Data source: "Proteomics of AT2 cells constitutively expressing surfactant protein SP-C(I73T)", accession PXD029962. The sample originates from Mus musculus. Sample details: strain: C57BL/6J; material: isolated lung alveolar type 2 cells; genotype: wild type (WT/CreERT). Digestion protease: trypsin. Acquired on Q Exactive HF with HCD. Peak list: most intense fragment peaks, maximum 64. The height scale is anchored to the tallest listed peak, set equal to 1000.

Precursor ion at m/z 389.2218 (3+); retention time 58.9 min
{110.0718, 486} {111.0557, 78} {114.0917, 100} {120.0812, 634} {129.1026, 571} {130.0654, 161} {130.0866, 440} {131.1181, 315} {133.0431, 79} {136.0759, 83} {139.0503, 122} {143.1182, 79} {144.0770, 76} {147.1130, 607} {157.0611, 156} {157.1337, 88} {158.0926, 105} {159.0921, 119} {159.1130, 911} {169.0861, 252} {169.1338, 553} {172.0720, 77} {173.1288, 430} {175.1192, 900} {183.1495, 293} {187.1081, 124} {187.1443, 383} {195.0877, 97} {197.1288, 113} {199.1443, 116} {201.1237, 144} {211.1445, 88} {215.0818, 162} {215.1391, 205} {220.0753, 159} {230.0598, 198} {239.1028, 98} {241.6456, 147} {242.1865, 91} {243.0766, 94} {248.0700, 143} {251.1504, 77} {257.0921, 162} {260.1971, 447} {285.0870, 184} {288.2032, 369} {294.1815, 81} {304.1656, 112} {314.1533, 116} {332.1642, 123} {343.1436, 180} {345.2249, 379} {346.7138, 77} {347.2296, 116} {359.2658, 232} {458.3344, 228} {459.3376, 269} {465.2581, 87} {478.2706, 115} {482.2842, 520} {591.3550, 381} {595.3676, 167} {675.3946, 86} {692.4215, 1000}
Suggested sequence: LC(cam)SIPIHGIR
Est. probability: 99%
PTMs: carbamidomethylation on C2
Elemental formula: C51H88N16O13S
Monoisotopic mass: 1164.6437 Da
Precursor error: -0.2 ppm
Matched intensity: 29%
Bonds covered: 6 of 9
Source protein: Inositol monophosphatase 1 (Impa1, O55023)
Location: 182-191
Organism: Mus musculus
Peak labels:
{110.0718, 486} [H immonium] {111.0557, 78} [?] {114.0917, 100} [?] {120.0812, 634} [?] {129.1026, 571} [?] {130.0654, 161} [?] {130.0866, 440} [?] {131.1181, 315} [?] {133.0431, 79} [C(cam) immonium] {136.0759, 83} [?] {139.0503, 122} [?] {143.1182, 79} [?] {144.0770, 76} [?] {147.1130, 607} [?] {157.0611, 156} [?] {157.1337, 88} [?] {158.0926, 105} [y1-NH3] {159.0921, 119} [?] {159.1130, 911} [?] {169.0861, 252} [?] {169.1338, 553} [?] {172.0720, 77} [?] {173.1288, 430} [?] {175.1192, 900} [y1] {183.1495, 293} [?] {187.1081, 124} [?] {187.1443, 383} [?] {195.0877, 97} [?] {197.1288, 113} [?] {199.1443, 116} [?] {201.1237, 144} [?] {211.1445, 88} [?] {215.0818, 162} [?] {215.1391, 205} [?] {220.0753, 159} [?] {230.0598, 198} [?] {239.1028, 98} [?] {241.6456, 147} [y4++] {242.1865, 91} [?] {243.0766, 94} [?] {248.0700, 143} [?] {251.1504, 77} [?] {257.0921, 162} [?] {260.1971, 447} [?] {285.0870, 184} [?] {288.2032, 369} [y2] {294.1815, 81} [?] {304.1656, 112} [?] {314.1533, 116} [?] {332.1642, 123} [?] {343.1436, 180} [b3-H2O] {345.2249, 379} [y3] {346.7138, 77} [y6++] {347.2296, 116} [?] {359.2658, 232} [?] {458.3344, 228} [?] {459.3376, 269} [?] {465.2581, 87} [y4-NH3] {478.2706, 115} [?] {482.2842, 520} [y4] {591.3550, 381} [?] {595.3676, 167} [y5] {675.3946, 86} [y6-NH3] {692.4215, 1000} [y6]